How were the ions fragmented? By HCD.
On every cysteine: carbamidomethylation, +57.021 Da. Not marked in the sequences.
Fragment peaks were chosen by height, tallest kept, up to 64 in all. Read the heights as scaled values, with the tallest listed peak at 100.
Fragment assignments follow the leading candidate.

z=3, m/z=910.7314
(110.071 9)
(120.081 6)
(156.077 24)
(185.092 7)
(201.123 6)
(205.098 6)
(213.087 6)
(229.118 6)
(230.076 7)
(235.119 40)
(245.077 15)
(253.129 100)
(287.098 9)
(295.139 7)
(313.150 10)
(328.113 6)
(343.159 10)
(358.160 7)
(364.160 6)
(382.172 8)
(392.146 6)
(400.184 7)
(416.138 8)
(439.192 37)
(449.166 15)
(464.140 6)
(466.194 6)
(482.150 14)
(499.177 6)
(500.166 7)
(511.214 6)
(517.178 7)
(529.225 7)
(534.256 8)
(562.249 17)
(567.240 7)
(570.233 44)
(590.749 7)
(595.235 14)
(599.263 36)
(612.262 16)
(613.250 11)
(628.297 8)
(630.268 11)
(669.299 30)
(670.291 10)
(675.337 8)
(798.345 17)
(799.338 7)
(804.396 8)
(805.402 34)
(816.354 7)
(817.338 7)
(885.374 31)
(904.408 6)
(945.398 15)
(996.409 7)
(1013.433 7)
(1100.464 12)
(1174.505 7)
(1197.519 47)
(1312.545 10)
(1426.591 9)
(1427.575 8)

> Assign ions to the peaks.
156.077 (y1), 253.129 (y2), 382.172 (y3), 439.192 (y4), 570.233 (y5), 669.299 (y6), 798.345 (y7), 885.374 (y8), 1013.433 (y9), 1100.464 (y10), 1197.519 (y11), 599.263 (y11²⁺), 1312.545 (y12), 1426.591 (y13), 287.098 (b3), 416.138 (b4), 630.268 (b6), 235.119 (y2-H2O), 364.160 (y3-H2O), 996.409 (y9-NH3), 590.749 (y11-NH3²⁺), 499.177 (b5-H2O), 500.166 (b5-NH3), 612.262 (b6-H2O), 613.250 (b6-NH3), 816.354 (b8-H2O), 817.338 (b8-NH3), 945.398 (b9-H2O), 185.092 (internal PS), 201.123 (internal DI-CO), 205.098 (internal GF), 213.087 (internal DP), 229.118 (internal DI), 230.076 (internal ND), 245.077 (internal DE), 295.139 (internal PSQ-H2O), 313.150 (internal PSQ), 343.159 (internal LND), 358.160 (internal EDI), 392.146 (internal FED), 400.184 (internal PSQS), 449.166 (internal GFED), 529.225 (internal PSQSE), 628.297 (internal PSQSEV), 110.071 (H immonium), 120.081 (F immonium)

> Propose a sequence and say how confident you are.
GNDETIGFEDILNDPSQSEVMGEPH (firm)

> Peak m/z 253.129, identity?
mz=253.129; ion=y2; description=the last 2 residues (PH), charge 1+